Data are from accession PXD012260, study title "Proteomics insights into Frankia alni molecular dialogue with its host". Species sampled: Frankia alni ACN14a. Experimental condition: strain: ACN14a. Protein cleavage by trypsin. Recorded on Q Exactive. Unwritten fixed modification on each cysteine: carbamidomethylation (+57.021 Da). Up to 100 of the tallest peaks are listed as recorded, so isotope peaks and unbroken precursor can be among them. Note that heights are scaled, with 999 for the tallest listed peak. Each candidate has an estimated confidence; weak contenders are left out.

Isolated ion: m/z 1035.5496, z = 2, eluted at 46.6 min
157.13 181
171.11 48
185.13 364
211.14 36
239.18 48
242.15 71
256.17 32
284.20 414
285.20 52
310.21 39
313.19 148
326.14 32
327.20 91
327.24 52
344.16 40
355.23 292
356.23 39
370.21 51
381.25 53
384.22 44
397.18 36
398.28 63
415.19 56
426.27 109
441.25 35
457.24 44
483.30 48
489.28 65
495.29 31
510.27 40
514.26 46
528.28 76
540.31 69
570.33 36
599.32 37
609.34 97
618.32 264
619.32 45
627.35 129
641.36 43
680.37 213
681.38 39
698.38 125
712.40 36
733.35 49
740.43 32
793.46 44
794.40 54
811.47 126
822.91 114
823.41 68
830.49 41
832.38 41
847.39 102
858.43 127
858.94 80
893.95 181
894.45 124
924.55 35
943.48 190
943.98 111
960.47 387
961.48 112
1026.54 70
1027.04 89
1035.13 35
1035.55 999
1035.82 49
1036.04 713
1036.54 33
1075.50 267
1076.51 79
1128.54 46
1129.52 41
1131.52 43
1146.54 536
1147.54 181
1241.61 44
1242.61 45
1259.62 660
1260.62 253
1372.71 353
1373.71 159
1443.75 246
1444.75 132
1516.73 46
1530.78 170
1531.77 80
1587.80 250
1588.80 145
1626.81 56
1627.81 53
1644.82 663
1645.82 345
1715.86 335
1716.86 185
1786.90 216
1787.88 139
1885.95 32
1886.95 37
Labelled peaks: 1035.55 = parent++, 1644.82 = y16, 1259.62 = y11, 1146.54 = y10, 284.20 = b3, 960.47 = y8, 185.13 = b2, 1372.71 = y12, 1645.82 = y16 M+1, 1715.86 = y17, 355.23 = b4, 1075.50 = y9, 618.32 = y5, 1260.62 = y11 M+1, 1587.80 = y15, 1443.75 = y13, 1786.90 = y18, 680.37 = b9-H2O, 943.48 = y19++, 1716.86 = y17 M+1, 893.95 = y18++, 1147.54 = y10 M+1, 157.13 = a2, 1530.78 = y14, 1373.71 = y12 M+1, 1588.80 = y15 M+1, 1444.75 = y13 M+1, 627.35 = b8, 858.43 = y17++, 811.47 = b10, 698.38 = b9, 894.45 = y18++ M+1, 822.91 = y16++, 961.48 = y8 M+1, 943.98 = y19++ M+1, 426.27 = b5, 847.39 = y7, 609.34 = b8-H2O, 1027.04 = parent-H2O++ M+1, 1531.77 = y14 M+1, 858.94 = y17++ M+1, 1076.51 = y9 M+1, 242.15 = int. VAA, 1026.54 = parent-H2O++, 540.31 = b7, 823.41 = y16++ M+1, 489.28 = y4, 398.28 = a5, 1626.81 = y16-H2O, 794.40 = y15++, 1627.81 = y16-H2O M+1, 285.20 = b3 M+1, 327.24 = a4, 733.35 = y6, 483.30 = b6, 171.11 = int. VA, 1128.54 = y10-H2O, 619.32 = y5 M+1, 1242.61 = y11-NH3, 1241.61 = y11-H2O, 793.46 = b10-H2O, 1129.52 = y10-NH3, 356.23 = b4 M+1, 681.38 = b9-H2O M+1, 1886.95 = y19 M+1, 924.55 = b11, 1885.95 = y19
Potential peptides:
  AIVAAGGSAIIADLNDERGEK	99%
Modified residues: none; Chemical formula: C87H148N26O32; Mass error: +4.5 ppm; Matched intensity: 83%; Backbone bonds with an ion: 16 of 20